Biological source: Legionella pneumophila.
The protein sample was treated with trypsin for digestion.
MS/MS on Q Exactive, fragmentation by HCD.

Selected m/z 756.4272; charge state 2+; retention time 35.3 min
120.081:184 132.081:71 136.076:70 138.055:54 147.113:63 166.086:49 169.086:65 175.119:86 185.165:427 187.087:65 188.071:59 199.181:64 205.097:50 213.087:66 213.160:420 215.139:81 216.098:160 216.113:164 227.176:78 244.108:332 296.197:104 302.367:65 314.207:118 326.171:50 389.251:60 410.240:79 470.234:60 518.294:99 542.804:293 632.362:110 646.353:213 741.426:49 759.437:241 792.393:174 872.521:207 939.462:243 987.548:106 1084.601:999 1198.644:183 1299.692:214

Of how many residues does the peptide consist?
Residue count: 13.

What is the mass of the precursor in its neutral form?
1510.840 Da; that is (m/z − 1.00728) times 2.

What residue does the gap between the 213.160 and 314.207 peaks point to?
Spacing 101.047 -> threonine (T), residue mass 101.048.

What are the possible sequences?
VLTNPDLLQETIR
Chance of being right: 99%

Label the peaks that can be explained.
1084.60	y9
185.17	a2
213.16	b2
542.80	y9²⁺
759.44	y6
1299.69	y11
646.35	y5
872.52	y7
1198.64	y10
216.10	int(TN)
314.21	b3
987.55	y8
296.20	b3-H2O
518.29	y4
175.12	y1
215.14	int(LT)
410.24	b4-H2O
227.18	int(LL)
213.09	int(PD)
199.18	int(LL-CO)
389.25	y3
326.17	int(PDL)
741.43	y6-H2O